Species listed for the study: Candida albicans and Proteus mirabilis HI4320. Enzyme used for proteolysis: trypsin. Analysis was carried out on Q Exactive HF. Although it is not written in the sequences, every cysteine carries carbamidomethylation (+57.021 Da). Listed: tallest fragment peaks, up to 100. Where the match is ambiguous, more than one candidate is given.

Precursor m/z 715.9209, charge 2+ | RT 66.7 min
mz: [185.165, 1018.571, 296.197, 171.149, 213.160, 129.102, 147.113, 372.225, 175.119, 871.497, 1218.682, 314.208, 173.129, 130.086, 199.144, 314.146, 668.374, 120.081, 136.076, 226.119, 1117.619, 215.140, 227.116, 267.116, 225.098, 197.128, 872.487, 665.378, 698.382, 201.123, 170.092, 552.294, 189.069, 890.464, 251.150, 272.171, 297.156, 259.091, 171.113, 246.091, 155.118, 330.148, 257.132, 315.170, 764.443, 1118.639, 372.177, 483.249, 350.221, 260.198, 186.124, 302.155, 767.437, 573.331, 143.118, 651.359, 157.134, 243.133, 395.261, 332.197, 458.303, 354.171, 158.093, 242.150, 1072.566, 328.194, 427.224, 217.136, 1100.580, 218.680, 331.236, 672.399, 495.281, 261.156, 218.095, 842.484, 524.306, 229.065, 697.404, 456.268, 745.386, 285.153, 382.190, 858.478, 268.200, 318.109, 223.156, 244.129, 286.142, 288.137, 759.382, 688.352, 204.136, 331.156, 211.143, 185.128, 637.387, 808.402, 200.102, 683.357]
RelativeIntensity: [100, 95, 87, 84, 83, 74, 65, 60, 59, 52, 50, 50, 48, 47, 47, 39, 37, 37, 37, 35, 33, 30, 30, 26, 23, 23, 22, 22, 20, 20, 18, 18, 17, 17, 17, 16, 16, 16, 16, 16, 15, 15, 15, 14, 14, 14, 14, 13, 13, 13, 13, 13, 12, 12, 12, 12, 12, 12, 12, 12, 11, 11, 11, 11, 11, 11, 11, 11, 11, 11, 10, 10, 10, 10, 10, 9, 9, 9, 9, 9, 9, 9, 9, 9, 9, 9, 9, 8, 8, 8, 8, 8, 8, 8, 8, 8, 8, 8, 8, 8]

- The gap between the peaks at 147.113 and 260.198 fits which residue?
  The two peaks differ by 113.085; this matches leucine or isoleucine (L/I), residue mass 113.084.

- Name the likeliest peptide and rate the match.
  {"VLTVFGTRPEAIK": "99%"}

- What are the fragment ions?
    120.08 imm. F
  129.10 y1-H2O
  130.09 y1-NH3
  147.11 y1
  185.17 a2
  213.16 b2
  260.20 y2
  296.20 b3-H2O
  314.21 b3
  331.24 y3
  871.50 y8
  1018.57 y9
  1218.68 y11
Another precursor seems to contribute: GIMIHLVPAQPQK, 2+, precursor 716.41. Ions: b2 171.11, b3 302.16, y3 372.23, b5 552.29, b6 665.38, y6 668.37